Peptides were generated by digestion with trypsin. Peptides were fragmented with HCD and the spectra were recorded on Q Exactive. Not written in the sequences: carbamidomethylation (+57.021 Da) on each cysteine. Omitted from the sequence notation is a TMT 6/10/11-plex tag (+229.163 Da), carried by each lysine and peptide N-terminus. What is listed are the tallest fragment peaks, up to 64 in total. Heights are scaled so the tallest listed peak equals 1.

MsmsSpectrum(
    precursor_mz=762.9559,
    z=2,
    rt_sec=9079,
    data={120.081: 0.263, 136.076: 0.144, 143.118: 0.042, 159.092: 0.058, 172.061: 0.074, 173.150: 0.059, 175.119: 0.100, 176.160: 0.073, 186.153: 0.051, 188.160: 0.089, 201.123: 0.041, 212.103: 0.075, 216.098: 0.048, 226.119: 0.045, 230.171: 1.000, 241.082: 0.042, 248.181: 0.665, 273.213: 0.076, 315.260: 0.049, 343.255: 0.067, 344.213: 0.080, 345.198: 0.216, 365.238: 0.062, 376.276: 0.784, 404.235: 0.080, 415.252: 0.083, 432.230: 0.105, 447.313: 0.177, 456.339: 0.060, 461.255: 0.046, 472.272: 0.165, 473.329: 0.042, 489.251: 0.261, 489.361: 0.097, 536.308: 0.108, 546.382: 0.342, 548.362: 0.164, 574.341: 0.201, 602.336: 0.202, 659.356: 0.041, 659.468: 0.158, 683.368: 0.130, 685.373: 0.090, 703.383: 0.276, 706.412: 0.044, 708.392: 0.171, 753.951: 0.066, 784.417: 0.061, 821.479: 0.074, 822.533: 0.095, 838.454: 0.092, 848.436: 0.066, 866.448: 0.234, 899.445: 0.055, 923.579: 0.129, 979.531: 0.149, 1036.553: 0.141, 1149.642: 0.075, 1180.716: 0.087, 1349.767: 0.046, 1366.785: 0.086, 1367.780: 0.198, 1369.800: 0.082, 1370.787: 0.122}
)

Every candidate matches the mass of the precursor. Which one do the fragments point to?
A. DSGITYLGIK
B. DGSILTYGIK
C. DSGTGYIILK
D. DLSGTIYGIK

A; DSGITYLGIK. Matched b and y ions per candidate: 16 for A, 11 for B, 8 for C and 12 for D.

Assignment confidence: high, 99%
Explained peaks:
230.171	tag ion
376.276	y1+
546.382	y3+
703.383	b5+
489.251	b3+
866.448	b6+
345.198	b1+
602.336	b4+
574.341	a4+
659.468	y4+
979.531	b7+
136.076	immonium Y
1036.553	b8+
923.579	y6+
432.230	b2+
489.361	y2+
822.533	y5+
838.454	a6+
685.373	b5-H2O+
1180.716	y9+
404.235	a2+
1149.642	b9+
848.436	b6-H2O+
753.951	p-H2O++
461.255	a3+